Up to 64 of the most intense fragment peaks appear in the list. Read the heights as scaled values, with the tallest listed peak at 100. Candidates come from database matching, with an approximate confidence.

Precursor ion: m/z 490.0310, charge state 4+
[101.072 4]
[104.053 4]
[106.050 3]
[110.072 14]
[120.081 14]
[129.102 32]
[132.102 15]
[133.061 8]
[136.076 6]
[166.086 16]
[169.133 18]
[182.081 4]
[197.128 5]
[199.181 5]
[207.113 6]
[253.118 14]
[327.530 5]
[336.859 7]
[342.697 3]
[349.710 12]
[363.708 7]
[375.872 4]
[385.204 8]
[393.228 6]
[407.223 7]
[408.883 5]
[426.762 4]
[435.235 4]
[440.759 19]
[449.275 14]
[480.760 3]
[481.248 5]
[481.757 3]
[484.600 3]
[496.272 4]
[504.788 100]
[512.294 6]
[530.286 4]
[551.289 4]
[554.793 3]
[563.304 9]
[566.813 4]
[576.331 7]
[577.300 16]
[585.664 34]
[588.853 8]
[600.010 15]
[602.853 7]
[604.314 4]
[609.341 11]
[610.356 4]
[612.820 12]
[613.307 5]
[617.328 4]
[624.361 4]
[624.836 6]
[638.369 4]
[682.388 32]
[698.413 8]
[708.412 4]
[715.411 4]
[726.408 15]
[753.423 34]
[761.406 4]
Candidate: AARQTRPVQPVAPRPEAL
Assignment confidence: high
Theoretical neutral mass: 1956.1017 Da
Mass error: -3.5 ppm
Intensity explained: 46%
Cleavages seen: 8 of 17
Taxon: Homo sapiens
Order not shown by the fragments: A1-T5, P7-V8, P10-V11, P13-E16
Assignments: b9++ (504.79), y7 (753.42), b16+++ (585.66), y6 (682.39), b8++ (440.76), internal PV-CO (169.13), y1 (132.10), b17+++ (609.34), b9+++ (336.86), b11++ (602.85), internal PV (197.13), imm. Q (101.07), internal PRPEA (551.29), y13++ (715.41), b9-NH3++ (496.27), b12++ (638.37), b6++ (342.70)

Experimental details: The material is from Homo sapiens. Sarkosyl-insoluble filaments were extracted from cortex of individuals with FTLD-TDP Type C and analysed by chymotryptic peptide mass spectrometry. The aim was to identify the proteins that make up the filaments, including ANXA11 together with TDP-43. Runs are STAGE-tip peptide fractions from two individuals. Protease: chymotrypsin. Setup: Q Exactive Plus, HCD.